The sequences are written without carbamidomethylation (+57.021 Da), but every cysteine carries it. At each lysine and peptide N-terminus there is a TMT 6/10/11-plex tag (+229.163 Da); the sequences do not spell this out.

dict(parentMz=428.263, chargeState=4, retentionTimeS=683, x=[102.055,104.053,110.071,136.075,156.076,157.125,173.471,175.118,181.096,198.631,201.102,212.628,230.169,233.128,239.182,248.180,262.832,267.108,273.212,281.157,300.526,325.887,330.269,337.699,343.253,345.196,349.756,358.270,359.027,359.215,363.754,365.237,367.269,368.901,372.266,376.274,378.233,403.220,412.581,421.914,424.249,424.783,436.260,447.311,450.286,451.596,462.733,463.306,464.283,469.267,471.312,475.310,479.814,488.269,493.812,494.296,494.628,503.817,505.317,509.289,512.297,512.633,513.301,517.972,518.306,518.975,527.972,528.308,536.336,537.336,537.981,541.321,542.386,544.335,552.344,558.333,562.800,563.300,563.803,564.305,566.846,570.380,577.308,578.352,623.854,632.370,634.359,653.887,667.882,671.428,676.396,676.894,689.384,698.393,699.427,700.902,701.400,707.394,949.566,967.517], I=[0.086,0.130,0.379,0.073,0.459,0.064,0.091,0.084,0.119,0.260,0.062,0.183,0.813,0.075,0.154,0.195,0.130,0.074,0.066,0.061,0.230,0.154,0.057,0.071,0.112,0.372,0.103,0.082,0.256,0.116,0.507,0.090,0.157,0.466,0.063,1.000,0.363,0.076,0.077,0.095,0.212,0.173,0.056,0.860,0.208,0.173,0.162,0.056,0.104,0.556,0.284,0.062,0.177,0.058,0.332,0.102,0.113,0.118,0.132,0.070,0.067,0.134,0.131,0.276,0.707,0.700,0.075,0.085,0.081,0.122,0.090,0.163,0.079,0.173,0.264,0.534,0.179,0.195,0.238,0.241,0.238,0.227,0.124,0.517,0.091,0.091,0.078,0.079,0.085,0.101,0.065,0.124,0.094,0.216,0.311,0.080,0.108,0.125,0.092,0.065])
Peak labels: 376.274 -> y1 | 447.311 -> y2 | 230.169 -> tag ion | 558.333 -> b5-NH3 2+ | 578.352 -> y3 | 363.754 -> b2-NH3 2+ | 345.196 -> y4-H2O 2+ | 378.233 -> b5 3+ | 493.812 -> b4-NH3 2+ | 566.846 -> b5 2+ | 104.053 -> imm(M) | 707.394 -> y4 | 421.914 -> b6 3+ | 689.384 -> y4-H2O | 632.370 -> b6 2+ | 623.854 -> b6-NH3 2+ | 102.055 -> imm(E) | 667.882 -> b7 2+ | 653.887 -> y7-H2O 2+ | 136.075 -> imm(Y) | 967.517 -> y6 | 372.266 -> b2 2+
Possible sequences:
#1 RKPYEMAK (very strong, 98%)
Mods: only the fixed ones; Elemental formula: C69[13C]12H135N16[15N]3O18S; Matched intensity: 34%; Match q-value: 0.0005; Protein: Nuclease S1-like protein (CTHT_0013930, G0S1K5); Taxon: Chaetomium thermophilum; Precursor neutral mass: 1709.023 Da

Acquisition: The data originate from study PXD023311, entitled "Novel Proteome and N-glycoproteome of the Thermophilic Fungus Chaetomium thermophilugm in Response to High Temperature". Organism of origin: Thermochaetoides thermophila. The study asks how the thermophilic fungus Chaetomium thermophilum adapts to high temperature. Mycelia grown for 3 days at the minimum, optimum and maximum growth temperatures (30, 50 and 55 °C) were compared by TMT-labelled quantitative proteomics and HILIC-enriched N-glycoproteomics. Sample conditions: strain: CGMCC 3.17990; material: mycelium; medium: CCM medium; time: 3 days growth; temperature: 30, 50 and 55 °C mixed in one TMT set; fraction: 8. Protein cleavage by trypsin. Instrument and fragmentation method: Q Exactive Plus, HCD.